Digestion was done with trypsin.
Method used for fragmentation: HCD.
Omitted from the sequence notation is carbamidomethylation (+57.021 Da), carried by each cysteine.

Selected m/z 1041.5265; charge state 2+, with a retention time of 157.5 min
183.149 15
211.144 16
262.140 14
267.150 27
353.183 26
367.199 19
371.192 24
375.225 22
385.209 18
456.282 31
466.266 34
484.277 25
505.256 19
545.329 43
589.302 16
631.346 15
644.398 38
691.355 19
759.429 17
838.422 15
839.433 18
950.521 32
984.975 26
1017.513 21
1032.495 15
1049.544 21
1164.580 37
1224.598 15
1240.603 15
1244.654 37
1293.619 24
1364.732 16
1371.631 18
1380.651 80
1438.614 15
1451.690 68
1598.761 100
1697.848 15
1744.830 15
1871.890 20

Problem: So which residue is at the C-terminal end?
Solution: Lysine (K).

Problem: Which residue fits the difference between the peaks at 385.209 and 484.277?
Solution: The spacing comes out at 99.068. That corresponds to valine (V), residue mass 99.068.

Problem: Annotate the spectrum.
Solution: 183.149 = a2 | 211.144 = b2 | 262.140 = y2 | 367.199 = b4-H2O | 371.192 = int(PSSV) | 375.225 = y3 | 385.209 = b4 | 456.282 = a5 | 466.266 = b5-H2O | 484.277 = b5 | 545.329 = y5 | 589.302 = int(PSSVFA) | 631.346 = b6 | 644.398 = y6 | 759.429 = y7 | 984.975 = y18++ | 1017.513 = y9 | 1164.580 = y10 | 1293.619 = y11 | 1380.651 = y12 | 1451.690 = y13 | 1598.761 = y14 | 1871.890 = y17

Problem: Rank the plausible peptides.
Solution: LPSSVFASEFEEDVGLLN[Deamidated]K, near certain

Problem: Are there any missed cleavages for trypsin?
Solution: No site was missed.

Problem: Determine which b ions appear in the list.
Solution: b2, b4, b5 and b6.

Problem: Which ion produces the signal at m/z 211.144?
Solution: The ion b2 gives the peak at m/z 211.144; it corresponds to the first 2 residues (LP), charge 1+.